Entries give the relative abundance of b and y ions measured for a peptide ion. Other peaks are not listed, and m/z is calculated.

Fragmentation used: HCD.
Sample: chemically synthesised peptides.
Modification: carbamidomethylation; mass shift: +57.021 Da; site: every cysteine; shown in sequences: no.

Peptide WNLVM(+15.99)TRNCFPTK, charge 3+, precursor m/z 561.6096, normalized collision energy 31
147.113 [24%] [y1] 248.160 [4%] [y2] 301.130 [21%] [b2] 345.213 [53%] [y3] 414.214 [3%] [b3] 461.732 [3%] [y7++] 492.282 [3%] [y4] 512.256 [19%] [y8++] 585.773 [35%] [y9++] 635.308 [64%] [y10++]
691.850 [72%] [y11++] 748.871 [100%] [y12++] 768.858 [8%] [b12++] 1023.504 [3%] [y8] 1170.539 [3%] [y9]

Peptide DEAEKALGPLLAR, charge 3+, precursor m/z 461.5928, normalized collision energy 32
175.119 [22%] [y1] 180.124 [2%] [y3++] 236.666 [1%] [y4++] 245.077 [63%] [b2] 246.156 [27%] [y2] 285.192 [54%] [y5++] 313.703 [8%] [y6++] 316.114 [10%] [b3] 359.240 [81%] [y3] 370.245 [13%] [y7++]
407.701 [1%] [b8++] 445.157 [7%] [b4] 469.811 [37%] [y9++] 472.324 [64%] [y4] 534.332 [8%] [y10++] 569.377 [52%] [y5] 569.851 [31%] [y11++] 573.251 [5%] [b5] 626.398 [100%] [y6] 634.372 [2%] [y12++]
644.289 [21%] [b6] 739.482 [48%] [y7] 757.373 [4%] [b7] 810.520 [47%] [y8] 814.394 [17%] [b8] 938.615 [6%] [y9] 1024.531 [1%] [b10]

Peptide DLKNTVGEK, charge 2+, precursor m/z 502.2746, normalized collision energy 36
147.113 [52%] [y1] 229.118 [9%] [b2] 276.155 [10%] [y2] 333.177 [72%] [y3] 357.213 [5%] [b3] 388.219 [41%] [y7++] 432.245 [30%] [y4] 444.761 [20%] [y8++] 471.256 [10%] [b4] 533.293 [29%] [y5]
572.304 [8%] [b5] 647.336 [100%] [y6] 671.372 [4%] [b6] 775.431 [56%] [y7]

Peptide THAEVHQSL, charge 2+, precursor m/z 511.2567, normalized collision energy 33
110.071 [29%] [imm. H] 132.102 [11%] [y1] 219.134 [10%] [y2] 239.114 [100%] [b2] 310.151 [17%] [b3] 338.164 [16%] [b6++] 347.193 [12%] [y3] 402.193 [36%] [b7++] 439.194 [20%] [b4] 445.709 [17%] [b8++]
460.733 [21%] [y8++] 484.251 [22%] [y4] 538.262 [27%] [b5] 583.320 [9%] [y5] 675.321 [33%] [b6] 712.362 [9%] [y6] 783.400 [39%] [y7]